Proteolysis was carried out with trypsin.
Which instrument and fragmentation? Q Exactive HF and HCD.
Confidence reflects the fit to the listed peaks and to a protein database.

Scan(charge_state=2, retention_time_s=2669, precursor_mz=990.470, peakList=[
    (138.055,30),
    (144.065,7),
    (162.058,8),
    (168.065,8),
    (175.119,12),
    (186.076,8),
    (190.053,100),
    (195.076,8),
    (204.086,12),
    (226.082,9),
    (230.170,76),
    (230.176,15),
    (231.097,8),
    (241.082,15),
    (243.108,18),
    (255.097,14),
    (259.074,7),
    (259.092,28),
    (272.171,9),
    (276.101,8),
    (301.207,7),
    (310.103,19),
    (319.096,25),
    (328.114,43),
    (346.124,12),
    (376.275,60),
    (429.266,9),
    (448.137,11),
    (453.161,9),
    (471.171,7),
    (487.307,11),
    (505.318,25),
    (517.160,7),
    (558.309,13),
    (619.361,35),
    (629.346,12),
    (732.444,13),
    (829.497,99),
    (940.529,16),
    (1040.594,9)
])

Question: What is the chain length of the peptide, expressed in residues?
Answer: The peptide is 14 residues long.

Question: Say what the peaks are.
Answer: 376.275 is y1 +K(tmt); 505.318 is y2 +E; 619.361 is y3 +N; 732.444 is y4 +L; 829.497 is y5 +P; 190.053 is b1 +(ac)-M(ox); 319.096 is b2 +E; 448.137 is b3 +E; 487.307 is y2-H2O; 940.529 is y6-NH3; 1040.594 is y7-CH4SO; 255.097 is b2-CH4SO; 471.171 is b4-CH4SO; 517.160 is b4-H2O; 162.058 is a1; 231.097 is int. EE-CO; 241.082 is int. EE-H2O; 243.108 is int. NQ; 259.092 is int. EE; 276.101 is int. QM(ox); 328.114 is int. EES-H2O; 346.124 is int. EES; 230.170 is cleaved tag

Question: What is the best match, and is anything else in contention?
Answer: (ac)-M(ox)EESVNQM(ox)QPLNEK(tmt)
Estimated probability: 99%

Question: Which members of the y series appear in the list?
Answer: y1, y2, y3, y4 and y5.

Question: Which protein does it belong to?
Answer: RNA-binding protein RO60 (RO60, P10155), residues 1 to 14.

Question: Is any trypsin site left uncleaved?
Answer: No missed sites.